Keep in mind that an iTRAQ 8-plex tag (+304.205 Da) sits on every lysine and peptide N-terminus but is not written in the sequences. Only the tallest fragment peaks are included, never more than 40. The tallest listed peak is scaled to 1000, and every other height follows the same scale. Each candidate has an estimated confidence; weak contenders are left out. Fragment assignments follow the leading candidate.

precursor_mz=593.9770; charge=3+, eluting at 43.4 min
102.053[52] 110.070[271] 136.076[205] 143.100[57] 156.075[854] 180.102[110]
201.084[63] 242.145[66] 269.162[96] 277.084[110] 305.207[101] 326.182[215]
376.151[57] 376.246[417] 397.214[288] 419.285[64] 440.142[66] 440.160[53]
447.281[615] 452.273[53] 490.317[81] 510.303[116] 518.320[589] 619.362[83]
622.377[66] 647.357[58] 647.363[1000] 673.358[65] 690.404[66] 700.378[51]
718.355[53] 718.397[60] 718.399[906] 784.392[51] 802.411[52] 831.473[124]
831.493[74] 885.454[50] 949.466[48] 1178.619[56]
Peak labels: y1 156.08; y2 269.16; y3 326.18; y4 397.21; y5 510.30; y6 673.36; y7 802.41; b1 376.25; b2 447.28; b3 518.32; b4 647.36; b5 718.40; b6 831.49; y7-H2O 784.39; b5-H2O 700.38; a2 419.29; a3 490.32; a5 690.40; int(AE) 201.08; int(M(+15.99)E) 277.08; Imm-E 102.05; Imm-H 110.07; Imm-Y 136.08
Best candidate: AAAEALM(+15.99)EYLAGLH - very high
PTMs: oxidation on M7; Chemical formula: C72[13C]7H126N19[15N]O24S; Calculated monoisotopic mass: 1778.9180 Da; Mass error: -4.9 ppm; Cleavages seen: 13 of 13; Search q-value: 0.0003; Taxon: Thermococcus eurythermalis; Order not shown by the fragments: none

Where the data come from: The sample material stems from Thermococcus eurythermalis. Sample conditions: strain: A501; material: cells; medium: Thermococcales rich medium; genome: CP008887-CP008888. Enzyme used for proteolysis: trypsin. The instrument was TripleTOF 5600.